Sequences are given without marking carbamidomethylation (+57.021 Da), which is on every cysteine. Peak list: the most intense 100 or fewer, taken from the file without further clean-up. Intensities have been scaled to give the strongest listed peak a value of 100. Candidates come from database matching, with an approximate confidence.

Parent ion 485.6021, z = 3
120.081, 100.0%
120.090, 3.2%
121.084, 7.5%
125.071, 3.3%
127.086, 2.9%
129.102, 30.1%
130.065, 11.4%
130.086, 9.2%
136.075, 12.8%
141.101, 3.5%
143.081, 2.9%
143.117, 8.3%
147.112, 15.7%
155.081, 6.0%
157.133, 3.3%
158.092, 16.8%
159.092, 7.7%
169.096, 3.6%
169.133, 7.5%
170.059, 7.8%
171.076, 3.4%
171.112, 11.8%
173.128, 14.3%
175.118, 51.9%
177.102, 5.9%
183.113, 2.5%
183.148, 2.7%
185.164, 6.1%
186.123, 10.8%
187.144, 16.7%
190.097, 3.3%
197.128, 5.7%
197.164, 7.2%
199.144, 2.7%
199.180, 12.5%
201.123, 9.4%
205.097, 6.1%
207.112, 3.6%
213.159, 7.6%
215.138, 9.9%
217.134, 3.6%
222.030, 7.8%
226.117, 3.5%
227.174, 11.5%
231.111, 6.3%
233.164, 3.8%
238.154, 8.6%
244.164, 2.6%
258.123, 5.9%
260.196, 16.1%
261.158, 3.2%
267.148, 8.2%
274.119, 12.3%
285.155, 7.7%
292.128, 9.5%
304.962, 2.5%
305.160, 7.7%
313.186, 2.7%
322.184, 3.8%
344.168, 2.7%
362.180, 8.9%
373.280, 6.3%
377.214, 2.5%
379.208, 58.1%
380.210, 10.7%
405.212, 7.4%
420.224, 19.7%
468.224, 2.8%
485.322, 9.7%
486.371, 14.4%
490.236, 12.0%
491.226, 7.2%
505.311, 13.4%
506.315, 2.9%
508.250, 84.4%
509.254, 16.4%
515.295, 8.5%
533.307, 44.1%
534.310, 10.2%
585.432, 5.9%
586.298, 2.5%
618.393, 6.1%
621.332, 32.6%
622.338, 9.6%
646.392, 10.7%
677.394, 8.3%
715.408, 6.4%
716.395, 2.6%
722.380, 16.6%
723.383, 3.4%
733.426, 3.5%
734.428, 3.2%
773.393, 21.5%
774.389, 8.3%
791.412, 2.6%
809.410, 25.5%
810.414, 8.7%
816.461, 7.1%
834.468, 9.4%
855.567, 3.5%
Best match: KGSFLLSTLEGFR - 0.99
Mods: none
Share of listed intensity explained: 69%
Protein match: Meiosis inhibitor protein 1 (Mei1, Q9D4I2)
Residues the ladder does not order: K1-G2, S3-F4
Ions assigned: 120.081 is immonium F, 121.084 is immonium F M+1, 158.092 is y1-NH3, 169.096 is b2-NH3, 173.128 is internal LS-CO, 175.118 is y1, 177.102 is internal GF-CO, 183.113 is internal LS-H2O, 186.123 is b2, 187.144 is internal TL-CO, 197.128 is internal TL-H2O, 199.180 is internal LL-CO, 201.123 is internal LS, 205.097 is internal GF, 215.138 is internal TL, 227.174 is internal LL, 233.164 is internal FL-CO, 261.158 is internal FL, 274.119 is internal GSF-H2O, 292.128 is internal GSF, 305.160 is y2-NH3, 322.184 is y2, 362.180 is y3-NH3, 379.208 is y3, 380.210 is y3 M+1, 405.212 is y7 2+, 420.224 is b4, 490.236 is y4-H2O, 491.226 is y4-NH3, 505.311 is a5, 506.315 is a5 M+1, 508.250 is y4, 509.254 is y4 M+1, 515.295 is b5-H2O, 533.307 is b5, 534.310 is b5 M+1, 618.393 is a6, 621.332 is y5, 622.338 is y5 M+1, 646.392 is b6, 715.408 is b7-H2O, 716.395 is b7-NH3, 722.380 is y6, 723.383 is y6 M+1, 733.426 is b7, 734.428 is b7 M+1, 809.410 is y7, 810.414 is y7 M+1, 816.461 is b8-H2O, 834.468 is b8

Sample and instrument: The material is from Mus musculus. Recorded for this sample: material: male germ cells; fraction: fraction 5. The proteins had been digested by trypsin. Run on Q Exactive HF, fragmented with HCD.